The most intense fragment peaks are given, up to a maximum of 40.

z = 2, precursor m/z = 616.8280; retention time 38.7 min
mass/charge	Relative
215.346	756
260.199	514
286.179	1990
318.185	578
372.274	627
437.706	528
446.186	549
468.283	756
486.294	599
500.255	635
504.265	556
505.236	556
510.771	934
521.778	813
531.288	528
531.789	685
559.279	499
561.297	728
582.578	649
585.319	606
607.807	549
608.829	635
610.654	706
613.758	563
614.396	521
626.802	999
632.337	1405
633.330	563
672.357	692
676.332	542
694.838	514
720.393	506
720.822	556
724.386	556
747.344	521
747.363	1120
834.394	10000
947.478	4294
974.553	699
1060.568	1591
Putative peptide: TALLSDAISEGR
Confidence: high
Alternative assignments: none found
Modifications: none; Elemental formula: C51H89N15O20; Error: +0.5 ppm; Intensity explained: 58%; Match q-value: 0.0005; Protein's organism: Bos taurus; Observed mass: 1231.641 Da; Order not shown by the fragments: T1-A2, I8-R12
Fragment annotation: 834.394: y8, 947.478: y9, 286.179: b3, 1060.568: y10, 632.337: y6, 747.363: y7, 521.778: y10-H2O^2, 468.283: b5-H2O, 561.297: y5, 672.357: b7, 486.294: b5

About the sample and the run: Taxonomy: Bos taurus. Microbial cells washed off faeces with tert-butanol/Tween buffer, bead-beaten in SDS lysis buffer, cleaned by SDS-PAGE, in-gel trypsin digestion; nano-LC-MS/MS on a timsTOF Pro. The peptides result from digestion with trypsin. The instrument used was timsTOF Pro.